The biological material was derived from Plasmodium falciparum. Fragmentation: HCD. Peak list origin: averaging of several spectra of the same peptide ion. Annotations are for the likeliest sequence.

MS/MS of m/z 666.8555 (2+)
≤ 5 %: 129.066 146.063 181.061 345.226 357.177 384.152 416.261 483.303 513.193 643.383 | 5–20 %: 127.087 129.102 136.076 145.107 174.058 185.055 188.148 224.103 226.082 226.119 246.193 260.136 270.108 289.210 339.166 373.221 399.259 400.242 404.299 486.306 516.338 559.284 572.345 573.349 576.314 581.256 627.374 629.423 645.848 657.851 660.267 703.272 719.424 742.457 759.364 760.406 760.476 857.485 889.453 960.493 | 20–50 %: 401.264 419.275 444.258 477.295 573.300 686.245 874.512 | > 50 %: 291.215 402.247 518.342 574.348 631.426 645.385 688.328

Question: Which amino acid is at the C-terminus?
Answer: K, lysine.

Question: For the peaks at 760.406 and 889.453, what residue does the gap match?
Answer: It works out to 129.047, which fits glutamate (E) (residue mass 129.043).

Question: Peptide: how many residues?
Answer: 9 residues.

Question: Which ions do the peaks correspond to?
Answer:
ion	m/z
y1	291.215
y2	477.295
y3	574.348
y4	645.385
y5	760.406
y6	889.453
y7	960.493
b1	260.136
b2	373.221
b3	444.258
b4	573.300
b5	688.328
b6	759.364
y4-H2O	627.374
a2	345.226
a3	416.261
precursor-H2O^2	657.851
whole tag	145.107

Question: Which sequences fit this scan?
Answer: {"[iTRAQ4plex]-DLAEDAPWK[iTRAQ4plex]": "firm"}